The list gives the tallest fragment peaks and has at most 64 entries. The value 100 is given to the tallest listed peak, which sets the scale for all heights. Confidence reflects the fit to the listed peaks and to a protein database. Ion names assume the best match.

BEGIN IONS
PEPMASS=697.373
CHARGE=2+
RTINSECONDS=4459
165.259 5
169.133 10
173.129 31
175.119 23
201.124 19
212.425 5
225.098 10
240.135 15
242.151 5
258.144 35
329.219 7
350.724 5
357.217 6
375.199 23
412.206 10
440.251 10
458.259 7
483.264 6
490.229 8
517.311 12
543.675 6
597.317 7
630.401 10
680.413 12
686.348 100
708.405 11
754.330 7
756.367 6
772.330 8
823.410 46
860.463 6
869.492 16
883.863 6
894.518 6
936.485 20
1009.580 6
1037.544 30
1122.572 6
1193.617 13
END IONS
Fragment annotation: y6 686.348, y7 823.410, b3 258.144, a2 173.129, y9 1037.544, y1 175.119, y3 375.199, y8 936.485, b2 201.124, b3-18 240.135, y11 1193.617, a7 680.413, b7 708.405, b5-18 440.251, y7^2+ 412.206, y4 490.229, a4 329.219, b5 458.259, y11^2+ 597.317, b4 357.217
Best hit: SLGVTLHPVDAER
Assignment confidence: very high
PTMs: none
Molecular formula: C60H100N18O20
Monoisotopic mass: 1392.7361 Da
Bond coverage: 9 of 12
Source protein: 23S rRNA (guanosine-2'-O-)-methyltransferase RlmB (rlmB, Q1LLK6)
Cleavage: one end was not made by the enzyme
Stretches of unproven order: S1-L2, P8-V9, A11-E12

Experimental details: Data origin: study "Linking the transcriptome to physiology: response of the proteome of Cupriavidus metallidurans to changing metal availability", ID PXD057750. Sample from Cupriavidus metallidurans CH34. Experimental condition: medium: Tris-buffered mineral salt medium with sodium gluconate. Proteins were proteolysed with trypsin. The measurements used Orbitrap Exploris 480 as the mass spectrometer and HCD for fragmentation.